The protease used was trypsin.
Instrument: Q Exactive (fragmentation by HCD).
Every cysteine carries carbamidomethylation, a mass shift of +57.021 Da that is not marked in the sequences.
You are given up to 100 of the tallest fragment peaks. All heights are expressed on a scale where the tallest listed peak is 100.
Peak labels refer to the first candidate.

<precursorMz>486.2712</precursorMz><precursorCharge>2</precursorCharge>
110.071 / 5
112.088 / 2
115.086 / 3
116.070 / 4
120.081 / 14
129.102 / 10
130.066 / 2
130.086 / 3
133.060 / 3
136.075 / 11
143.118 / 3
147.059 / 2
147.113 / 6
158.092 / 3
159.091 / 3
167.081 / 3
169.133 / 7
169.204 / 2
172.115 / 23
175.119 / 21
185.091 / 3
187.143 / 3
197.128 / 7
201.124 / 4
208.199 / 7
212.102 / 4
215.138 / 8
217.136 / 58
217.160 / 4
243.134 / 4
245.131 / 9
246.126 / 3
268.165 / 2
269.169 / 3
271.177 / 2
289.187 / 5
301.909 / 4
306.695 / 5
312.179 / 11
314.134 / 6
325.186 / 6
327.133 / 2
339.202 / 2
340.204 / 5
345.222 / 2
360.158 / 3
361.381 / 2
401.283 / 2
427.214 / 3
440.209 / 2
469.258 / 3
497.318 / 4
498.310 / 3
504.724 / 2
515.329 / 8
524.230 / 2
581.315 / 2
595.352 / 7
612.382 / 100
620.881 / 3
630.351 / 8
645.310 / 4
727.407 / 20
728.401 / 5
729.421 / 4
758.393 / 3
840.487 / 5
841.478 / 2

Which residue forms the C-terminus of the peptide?
Arginine, i.e. R.

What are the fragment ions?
{"175.12": "y1 +R", "401.28": "y3 +LL", "515.33": "y4 +N", "612.38": "y5 +P", "306.70": "y5(2+)", "727.41": "y6 +D", "840.49": "y7 +L", "245.13": "b2 +ML", "360.16": "b3 +D", "158.09": "y1-NH3", "271.18": "y2-NH3", "497.32": "y4-H2O", "595.35": "y5-NH3", "217.14": "a2", "212.10": "internal-PN", "325.19": "internal-PNL", "112.09": "imm(R-NH3)"}

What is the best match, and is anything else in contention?
1. MLDPNLLR | very high

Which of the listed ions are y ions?
y1, y3, y4, y5, y6 and y7.

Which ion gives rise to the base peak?
That's y5 at m/z 612.382, in other words the last 5 residues (PNLLR), charge 1+.